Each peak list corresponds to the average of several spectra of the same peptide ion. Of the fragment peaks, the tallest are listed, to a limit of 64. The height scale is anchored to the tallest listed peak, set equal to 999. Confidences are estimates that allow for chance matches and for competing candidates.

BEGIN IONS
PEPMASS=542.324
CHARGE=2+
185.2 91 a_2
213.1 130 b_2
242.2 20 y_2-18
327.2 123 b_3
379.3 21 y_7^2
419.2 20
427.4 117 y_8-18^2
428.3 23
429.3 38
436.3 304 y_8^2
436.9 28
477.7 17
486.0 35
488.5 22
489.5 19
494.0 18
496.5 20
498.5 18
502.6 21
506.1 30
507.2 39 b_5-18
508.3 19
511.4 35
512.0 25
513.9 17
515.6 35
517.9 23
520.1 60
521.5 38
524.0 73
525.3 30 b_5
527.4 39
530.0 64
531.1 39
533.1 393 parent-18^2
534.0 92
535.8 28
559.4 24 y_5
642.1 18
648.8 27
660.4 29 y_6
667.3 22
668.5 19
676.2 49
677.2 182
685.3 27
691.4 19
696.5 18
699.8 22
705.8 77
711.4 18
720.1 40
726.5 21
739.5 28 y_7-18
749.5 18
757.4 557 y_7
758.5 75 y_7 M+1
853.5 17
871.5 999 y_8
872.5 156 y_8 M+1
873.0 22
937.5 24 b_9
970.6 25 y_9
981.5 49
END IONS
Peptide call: IVNPTGELLK
Confidence: almost certain, 99%
Next best: none in contention
Modified residues: none; Elemental formula: C49H86N12O15; Bond coverage: 6 of 9; Protein: Protein hob1 (hob1, O74352); Residues: 128-137; Residues whose order the peaks leave open: G6-L9

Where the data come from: Sample source (organism): Schizosaccharomyces pombe. These are CID spectra. Fragment tolerance: 0.5 m/z.